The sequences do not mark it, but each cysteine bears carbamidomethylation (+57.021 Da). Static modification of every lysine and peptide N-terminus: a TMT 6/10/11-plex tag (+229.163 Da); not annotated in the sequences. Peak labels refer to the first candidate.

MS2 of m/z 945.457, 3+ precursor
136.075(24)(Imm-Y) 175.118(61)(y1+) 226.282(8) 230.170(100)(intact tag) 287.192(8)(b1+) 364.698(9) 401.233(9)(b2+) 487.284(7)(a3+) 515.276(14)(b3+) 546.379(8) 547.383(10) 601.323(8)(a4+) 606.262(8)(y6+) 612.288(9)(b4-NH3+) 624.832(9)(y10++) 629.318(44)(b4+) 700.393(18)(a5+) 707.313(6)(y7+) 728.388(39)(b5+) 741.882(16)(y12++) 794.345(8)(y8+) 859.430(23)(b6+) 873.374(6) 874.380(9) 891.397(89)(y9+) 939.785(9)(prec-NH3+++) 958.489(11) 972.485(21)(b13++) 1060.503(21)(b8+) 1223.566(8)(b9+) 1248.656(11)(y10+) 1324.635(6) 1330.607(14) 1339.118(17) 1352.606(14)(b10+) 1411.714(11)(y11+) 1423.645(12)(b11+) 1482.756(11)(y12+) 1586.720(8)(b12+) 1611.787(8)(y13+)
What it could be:
1) GNNNVMSNYEAYKPSTGAMGDR - near certain, 99%
Mods: only the fixed ones
Share of listed intensity explained: 87%
Bond coverage: 16 of 21
From protein: ATP-dependent RNA helicase DDX42 (DDX42, Q86XP3)
Residues: 674-695
Order not fixed by the main ion series: S7-N8, G17-D21

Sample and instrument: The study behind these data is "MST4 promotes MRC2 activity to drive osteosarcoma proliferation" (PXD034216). Organism(s): Homo sapiens. Experimental condition: strain: SaOS-2; material: osteosarcoma cells; tmt mix: MST4 overexpression and empty vector control, three replicates each. The digesting enzyme was trypsin. The spectra come from Orbitrap Fusion, and fragmentation was by HCD.